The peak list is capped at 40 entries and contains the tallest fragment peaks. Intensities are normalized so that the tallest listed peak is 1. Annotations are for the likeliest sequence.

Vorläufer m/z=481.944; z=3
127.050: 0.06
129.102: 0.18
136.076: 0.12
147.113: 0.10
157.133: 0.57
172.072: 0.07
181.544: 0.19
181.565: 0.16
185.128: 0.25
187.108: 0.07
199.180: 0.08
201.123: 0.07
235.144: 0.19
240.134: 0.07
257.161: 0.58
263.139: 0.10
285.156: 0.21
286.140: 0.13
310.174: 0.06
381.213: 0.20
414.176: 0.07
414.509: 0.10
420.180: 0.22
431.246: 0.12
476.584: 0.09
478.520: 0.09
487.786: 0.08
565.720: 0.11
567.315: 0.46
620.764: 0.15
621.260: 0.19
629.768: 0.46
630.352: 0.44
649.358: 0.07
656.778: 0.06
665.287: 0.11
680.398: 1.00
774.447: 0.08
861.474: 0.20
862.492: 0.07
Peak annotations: y1 147.113, y8 774.447, y9 861.474, y9(2+) 431.246, y10(2+) 487.786, y13(2+) 630.352, b2 185.128, b14(2+) 649.358, y1-H2O 129.102, y2-NH3 187.108, y3-H2O 257.161, a2 157.133, int. LGD 286.140
Interpretation: ALGDLISATK[Carbamidomethyl]AAAGK, probability 0.35
Precursor neutral mass: 1442.810 Da

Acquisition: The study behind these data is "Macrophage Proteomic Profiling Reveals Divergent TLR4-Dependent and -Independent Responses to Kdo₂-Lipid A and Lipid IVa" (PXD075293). The sample was prepared from Mus musculus. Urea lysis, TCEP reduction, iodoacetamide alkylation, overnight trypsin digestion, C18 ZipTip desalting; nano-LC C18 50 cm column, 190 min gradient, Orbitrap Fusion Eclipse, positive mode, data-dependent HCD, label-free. The sample: strain: immortalized bone-marrow-derived macrophages (iBMDM); material: cells; genotype: wild type; treatment: Pam3CSK4 priming then transfected Kdo2-lipid A (double stimulation); time: 6 h priming then 24 h transfection. The digesting enzyme was trypsin. Fragmentation: HCD.